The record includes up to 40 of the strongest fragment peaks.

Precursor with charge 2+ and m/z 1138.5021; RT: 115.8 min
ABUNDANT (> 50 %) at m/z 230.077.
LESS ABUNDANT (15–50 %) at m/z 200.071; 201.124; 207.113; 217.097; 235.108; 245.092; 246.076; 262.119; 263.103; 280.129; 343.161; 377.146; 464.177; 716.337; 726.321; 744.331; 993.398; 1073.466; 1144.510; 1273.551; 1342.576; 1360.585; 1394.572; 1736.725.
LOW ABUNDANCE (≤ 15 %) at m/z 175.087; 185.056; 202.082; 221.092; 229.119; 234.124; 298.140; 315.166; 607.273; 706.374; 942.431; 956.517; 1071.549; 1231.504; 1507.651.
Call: DNIYTHPTMAESFNDLFNF
Chance of being right: 0.99
Alternative assignments: none in contention
Modifications: none
Formula: C103H142N24O33S
Cleavages seen: 12 of 18
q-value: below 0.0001
Order not fixed by the main ion series: D1-N2, Y4-T5, P7-T8, N14-D15, L16-F17, N18-F19
Fragment assignments:
230.077  b2+
343.161  b3+
262.119  y2-H2O+
1273.551  b11+
744.331  b6+
263.103  y2-NH3+
726.321  b6-H2O+
1342.576  b12-H2O+
1144.510  b10+
1736.725  b15+
280.129  y2+
207.113  int SF-CO
377.146  int FND
1360.585  b12+
716.337  a6+
201.124  int DL-CO
464.177  int SFND
235.108  int SF
1073.466  b9+
217.097  int SF-H2O
229.119  int DL
942.431  b8+
1507.651  b13+
315.166  a3+
202.082  a2+
607.273  b5+

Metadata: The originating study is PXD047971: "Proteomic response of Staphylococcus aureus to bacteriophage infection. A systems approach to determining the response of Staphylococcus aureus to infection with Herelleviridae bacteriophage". The sample was taken from Staphylococcus aureus. The sample: strain: SA191REV (sequence type 239); material: cells; medium: LB. The peptides come from proteins digested with trypsin. Analysis was carried out on Q Exactive HF.